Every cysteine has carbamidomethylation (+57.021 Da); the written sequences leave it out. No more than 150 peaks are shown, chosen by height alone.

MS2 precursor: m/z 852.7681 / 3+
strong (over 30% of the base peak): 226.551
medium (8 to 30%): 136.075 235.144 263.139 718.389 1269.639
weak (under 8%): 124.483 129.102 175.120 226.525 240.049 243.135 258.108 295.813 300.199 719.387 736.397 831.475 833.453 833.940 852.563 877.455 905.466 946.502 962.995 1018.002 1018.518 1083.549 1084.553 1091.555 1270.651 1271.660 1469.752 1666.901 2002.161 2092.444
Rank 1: VYIEQNGSPVSIWHDIPLFADR (90%)
Modified residues: none | Monoisotopic mass: 2555.2809 Da | Intensity explained: 46% | Observed mass: 2555.282 Da | Order taken from the database: V1-Y2, I3-N6, G7-S8, P9-V10, S11-I12, P17-D21
Assigned peaks: 136.075 -> Imm-Y | 175.120 -> y1 | 235.144 -> a2 | 243.135 -> IE internal | 258.108 -> EQ internal | 263.139 -> b2 | 718.389 -> y6 | 719.387 -> y6 isotope | 831.475 -> y7 | 833.453 -> y14++ | 905.466 -> y16++ | 946.502 -> y8 | 1018.002 -> y18-NH3++ | 1083.549 -> y9 | 1084.553 -> y9 isotope | 1269.639 -> y10 | 1270.651 -> y10 isotope | 1271.660 -> y10 2nd isotope | 1469.752 -> y12

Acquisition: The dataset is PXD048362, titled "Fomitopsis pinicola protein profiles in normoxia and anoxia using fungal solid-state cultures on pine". The sample was obtained from Fomitopsis pinicola. Digestion was done with trypsin. Spectra were acquired on Orbitrap Exploris 480.